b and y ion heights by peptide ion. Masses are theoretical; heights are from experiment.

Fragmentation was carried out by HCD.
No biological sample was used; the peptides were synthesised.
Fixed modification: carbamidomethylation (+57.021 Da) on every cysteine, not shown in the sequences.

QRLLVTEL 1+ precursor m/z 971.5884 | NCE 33
285.167; 430 b2
362.192; 100 y3
398.251; 130 b3
511.335; 180 b4
610.404; 170 b5
711.451; 120 b6
840.494; 999 b7

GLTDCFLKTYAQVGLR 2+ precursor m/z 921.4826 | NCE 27
171.113; 68 b2
175.119; 178 y1
345.224; 178 y3
444.293; 110 y4
547.218; 96 b5
572.352; 96 y5
643.389; 260 y6
648.377; 55 y11++
694.286; 192 b6
728.392; 739 y12++
785.906; 274 y13++
806.452; 383 y7
807.371; 150 b7
836.430; 520 y14++
892.972; 68 y15++
907.500; 999 y8
935.466; 96 b8
1035.595; 807 y9
1036.513; 164 b9
1148.679; 397 y10
1199.577; 68 b10
1270.614; 96 b11
1295.747; 260 y11
1455.778; 96 y12
1497.741; 82 b13
1570.805; 55 y13

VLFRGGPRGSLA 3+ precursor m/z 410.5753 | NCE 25
213.160; 50 b2
435.749; 10 y9++
509.283; 999 y10++
514.293; 390 b10++
565.825; 809 y11++
570.835; 639 b11++
714.389; 10 y8

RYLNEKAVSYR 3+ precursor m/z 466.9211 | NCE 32
175.119; 240 y1
320.172; 100 b2
338.182; 50 y2
362.211; 40 y6++
425.214; 390 y3
433.256; 170 b3
438.240; 200 b7++
487.775; 20 b8++
524.283; 579 y4
547.299; 310 b4
595.320; 999 y5
621.828; 20 y10++
676.341; 390 b5
723.415; 100 y6
804.436; 90 b6
852.457; 10 y7
875.473; 20 b7

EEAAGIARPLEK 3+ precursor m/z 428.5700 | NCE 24
147.113; 60 y1
259.092; 30 b2
276.155; 20 y2
321.700; 10 y5++
357.219; 150 y6++
413.761; 90 y7++
442.272; 999 y8++
477.790; 689 y9++
486.292; 40 y4
513.309; 809 y10++
577.830; 40 y11++
642.393; 10 y5
713.430; 60 y6
883.536; 30 y8

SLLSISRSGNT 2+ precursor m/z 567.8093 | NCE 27
120.066; 40 y1
201.123; 999 b2
234.108; 30 y2
314.207; 260 b3
367.693; 40 y7++
378.162; 30 y4
401.239; 130 b4
411.209; 10 y8++
467.751; 200 y9++
508.280; 10 b10++
514.324; 10 b5
534.263; 90 y5
621.295; 509 y6
734.379; 280 y7
757.457; 60 b7
821.411; 829 y8
844.489; 20 b8
901.510; 30 b9
934.495; 410 y9
1015.553; 20 b10

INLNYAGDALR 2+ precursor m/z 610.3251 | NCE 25
175.119; 60 y1
228.134; 999 b2
288.203; 30 y2
341.218; 200 b3
359.240; 80 y3
455.261; 110 b4
474.267; 40 y4
496.762; 110 y9++
531.289; 410 y5
553.783; 100 y10++
602.326; 779 y6
618.325; 110 b5
689.362; 40 b6
765.389; 480 y7
861.410; 10 b8
879.432; 629 y8
992.516; 569 y9
1106.559; 110 y10

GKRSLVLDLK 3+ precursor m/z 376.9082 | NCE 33
147.113; 739 y1
171.616; 10 b3++
186.124; 20 b2
215.132; 20 b4++
244.658; 10 y4++
260.197; 999 y2
271.674; 80 b5++
321.208; 90 b6++
342.225; 60 b3
375.224; 240 y3
377.750; 50 b7++
429.257; 110 b4
435.264; 90 b8++
472.300; 30 y8++
488.308; 320 y4
542.341; 370 b5
587.376; 100 y5
641.409; 290 b6
754.493; 30 b7
869.520; 140 b8

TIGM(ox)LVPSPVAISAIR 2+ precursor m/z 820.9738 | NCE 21
272.160; 20 b3
419.196; 40 b4
446.272; 30 y4
532.280; 70 b5
630.393; 10 y6
631.348; 400 b6
685.397; 10 y13++
713.908; 60 y14++
815.433; 10 b8
826.515; 30 y8
913.547; 10 y9
1010.599; 999 y10
1109.668; 90 y11
1195.676; 10 b12
1222.752; 40 y12

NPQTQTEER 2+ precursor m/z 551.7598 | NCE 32
175.119; 190 y1
212.103; 130 b2
304.162; 350 y2
340.162; 130 b3
433.204; 140 y3
441.209; 60 b4
494.738; 879 y8++
534.252; 759 y4
662.310; 330 y5
763.358; 999 y6
891.417; 380 y7

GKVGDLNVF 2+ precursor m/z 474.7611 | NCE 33
166.086; 999 y1
186.124; 250 b2
265.155; 100 y2
285.192; 90 b3
342.214; 40 b4
342.687; 10 b7++
457.241; 170 b5
570.325; 180 b6
684.367; 589 b7
783.436; 140 b8

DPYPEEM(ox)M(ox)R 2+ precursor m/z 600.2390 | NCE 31
175.119; 55 y1
213.087; 577 b2
376.150; 255 b3
412.667; 644 y6++
469.190; 33 y3
473.203; 11 b4
494.199; 144 y7++
598.232; 100 y4
727.275; 133 y5
824.328; 999 y6
987.391; 111 y7

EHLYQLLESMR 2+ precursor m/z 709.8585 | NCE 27
175.119; 80 y1
267.109; 789 b2
306.159; 40 y2
380.193; 649 b3
393.191; 160 y3
522.234; 210 y4
543.256; 90 b4
635.318; 300 y5
645.337; 310 y10++
671.315; 80 b5
748.402; 360 y6
784.399; 80 b6
876.461; 500 y7
897.483; 70 b7
1026.526; 20 b8
1039.524; 999 y8
1152.608; 889 y9

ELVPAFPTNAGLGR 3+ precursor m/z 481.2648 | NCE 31
173.116; 22 y3++
175.119; 65 y1
232.140; 282 y2
243.134; 999 b2
342.202; 87 b3
345.224; 174 y3
393.217; 43 y8++
402.246; 478 y4
466.751; 65 y9++
473.283; 282 y5
550.796; 87 y11++
587.326; 130 y6
688.374; 65 y7
785.426; 391 y8
932.495; 87 y9
1003.532; 43 y10